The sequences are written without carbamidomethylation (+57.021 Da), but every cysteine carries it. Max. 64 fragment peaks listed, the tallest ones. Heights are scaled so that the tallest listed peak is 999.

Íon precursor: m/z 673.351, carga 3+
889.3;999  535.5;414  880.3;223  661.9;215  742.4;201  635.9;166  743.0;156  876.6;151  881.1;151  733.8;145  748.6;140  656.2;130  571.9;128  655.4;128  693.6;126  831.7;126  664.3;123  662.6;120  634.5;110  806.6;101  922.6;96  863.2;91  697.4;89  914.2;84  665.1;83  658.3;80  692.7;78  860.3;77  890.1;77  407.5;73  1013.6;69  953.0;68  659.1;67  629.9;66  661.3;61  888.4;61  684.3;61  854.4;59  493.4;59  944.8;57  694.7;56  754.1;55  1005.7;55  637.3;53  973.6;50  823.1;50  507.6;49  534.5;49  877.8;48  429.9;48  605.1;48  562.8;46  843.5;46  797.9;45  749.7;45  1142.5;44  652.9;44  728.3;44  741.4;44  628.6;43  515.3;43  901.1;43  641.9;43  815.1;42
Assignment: IQDYEHNIEQNVQILR[Label:13C(6)] 0.99
PTMs: a heavy SILAC label on R16; Calculated monoisotopic mass: 2017.0324 Da; Matched intensity: 45%; From protein: Uncharacterized protein YHR078W (YHR078W, P38799); Residues: 259-274; Protein's organism: Saccharomyces cerevisiae; Observed mass: 2017.031 Da; Residues the ladder does not order: I1-Q2, Y4-I8, L15-R16
Fragment annotation: 407.5 -> y3, 535.5 -> y4, 634.5 -> y5, 748.6 -> y6, 876.6 -> y7, 1005.7 -> y8, 831.7 -> y13²⁺, 889.3 -> y14²⁺, 1013.6 -> b8, 1142.5 -> b9, 571.9 -> b9²⁺, 742.4 -> b12²⁺, 806.6 -> b13²⁺, 863.2 -> b14²⁺, 635.9 -> b10²⁺ or y15³⁺, 749.7 -> y6 M+1, 877.8 -> y7 M+1

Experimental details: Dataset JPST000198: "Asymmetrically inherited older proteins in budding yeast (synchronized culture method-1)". The sample was sourced from Saccharomyces cerevisiae. Sample conditions: material: daughter cells; treatment: alpha-factor synchronization; time: one cell cycle after G1 release; fraction: fraction 5. Enzyme: trypsin. The peptides were measured on LTQ Orbitrap. Fragment tolerance: 0.5 m/z.